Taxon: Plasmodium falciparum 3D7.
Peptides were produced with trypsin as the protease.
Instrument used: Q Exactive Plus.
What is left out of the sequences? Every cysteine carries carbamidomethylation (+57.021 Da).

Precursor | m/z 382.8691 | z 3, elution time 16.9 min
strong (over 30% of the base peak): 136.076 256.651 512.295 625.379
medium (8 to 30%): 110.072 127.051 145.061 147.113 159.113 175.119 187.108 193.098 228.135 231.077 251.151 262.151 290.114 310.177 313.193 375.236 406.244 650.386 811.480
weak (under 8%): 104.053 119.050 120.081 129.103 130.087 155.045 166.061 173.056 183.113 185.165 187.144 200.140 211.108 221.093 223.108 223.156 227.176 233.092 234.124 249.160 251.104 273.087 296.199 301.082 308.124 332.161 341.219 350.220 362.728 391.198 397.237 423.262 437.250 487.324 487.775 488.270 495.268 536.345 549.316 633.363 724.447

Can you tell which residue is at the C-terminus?
Arginine, symbol R.

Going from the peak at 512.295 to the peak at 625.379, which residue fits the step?
The spacing comes out at 113.084. That corresponds to leucine or isoleucine (L/I), residue mass 113.084.

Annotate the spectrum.
110.072  immonium H
136.076  immonium Y
145.061  a2
155.045  b2-H2O
159.113  SV-CO internal
173.056  b2
175.119  y1
187.108  SV internal
193.098  GY-CO internal
221.093  GY internal
223.108  YS-CO internal
223.156  IH-CO internal
233.092  YS-H2O internal
251.104  YS internal
251.151  IH internal
256.651  y4^2
262.151  y2
308.124  a3
313.193  y5^2
350.220  VIH internal
362.728  y6^2
375.236  y3
397.237  y7-H2O^2
406.244  y7^2
437.250  SVIH internal
487.775  y8^2
495.268  y4-NH3
512.295  y4
625.379  y5
724.447  y6
811.480  y7

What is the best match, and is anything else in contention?
DGYSVIHLSR, 0.99

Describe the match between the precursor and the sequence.
Theory gives m/z 382.8683; the error is then +2.2 ppm.